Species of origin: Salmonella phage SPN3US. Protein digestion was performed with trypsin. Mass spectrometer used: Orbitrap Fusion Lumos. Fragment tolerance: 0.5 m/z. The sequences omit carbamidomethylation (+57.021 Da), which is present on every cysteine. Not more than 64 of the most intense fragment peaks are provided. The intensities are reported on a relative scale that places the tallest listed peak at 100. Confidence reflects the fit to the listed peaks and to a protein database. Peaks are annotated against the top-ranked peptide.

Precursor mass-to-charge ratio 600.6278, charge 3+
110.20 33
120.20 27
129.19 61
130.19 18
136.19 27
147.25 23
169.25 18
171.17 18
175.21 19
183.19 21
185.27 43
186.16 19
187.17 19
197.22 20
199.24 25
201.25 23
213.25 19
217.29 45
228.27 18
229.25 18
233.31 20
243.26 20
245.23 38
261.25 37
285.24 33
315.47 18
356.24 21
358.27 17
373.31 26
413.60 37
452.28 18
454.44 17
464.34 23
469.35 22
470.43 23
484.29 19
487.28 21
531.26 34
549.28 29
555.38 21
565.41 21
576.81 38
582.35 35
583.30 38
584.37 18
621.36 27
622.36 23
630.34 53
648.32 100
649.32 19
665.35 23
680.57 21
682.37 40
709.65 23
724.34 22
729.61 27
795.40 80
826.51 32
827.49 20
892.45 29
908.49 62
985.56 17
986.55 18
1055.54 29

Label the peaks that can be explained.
{"147.25": "y1", "464.34": "y4", "682.37": "y5", "795.40": "y6", "908.49": "y7", "1055.54": "y8", "576.81": "y9^2+", "285.24": "b2", "549.28": "b4", "648.32": "b5", "373.31": "b6^2+", "892.45": "b7", "129.19": "y1-H2O", "665.35": "y5-NH3", "531.26": "b4-H2O", "630.34": "b5-H2O", "110.20": "immonium H", "120.20": "immonium F", "136.19": "immonium Y", "649.32": "b5 isotope"}

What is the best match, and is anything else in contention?
HM(ox)YTVPFLLW(diox)TSEK (probable, 90%)

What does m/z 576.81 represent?
mz=576.81; ion=y9^2+; description=the last 9 residues (PFLLWTSEK), charge 2+

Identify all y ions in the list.
y1, y4, y5, y6, y7, y8 and y9.